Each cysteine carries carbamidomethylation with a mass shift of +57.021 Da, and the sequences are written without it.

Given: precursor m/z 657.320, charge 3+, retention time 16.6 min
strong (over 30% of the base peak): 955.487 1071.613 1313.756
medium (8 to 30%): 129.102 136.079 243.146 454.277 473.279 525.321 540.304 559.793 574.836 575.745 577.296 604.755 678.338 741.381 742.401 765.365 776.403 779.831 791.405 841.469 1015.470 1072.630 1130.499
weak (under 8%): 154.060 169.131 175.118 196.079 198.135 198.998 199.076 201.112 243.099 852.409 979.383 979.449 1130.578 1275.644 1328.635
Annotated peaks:
ion	m/z
y(1) +R	175.118
y(5)	577.296
y(6) +T	678.338
y(7) +S	765.365
y(8) +S	852.409
y(9) +Y	1015.470
y(10) +D	1130.499
b(4)	454.277
b(5) +A	525.321
b(7) +TD	741.381
b(9) +VD	955.487
Ranked matches:
1) RPSLATDVDYSSTDLSSR - secure, 99%
Formula: C81H132N24O33; Measured neutral mass: 1968.938 Da; Order not shown by the fragments: R1-L4, T6-D7, D14-S17

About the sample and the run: Experimental condition: organism: Schwanniomyces etchellsii; strain: CECT 11406; material: yeast cells. Proteins were cut into peptides with trypsin. Data acquired on TripleTOF 6600+.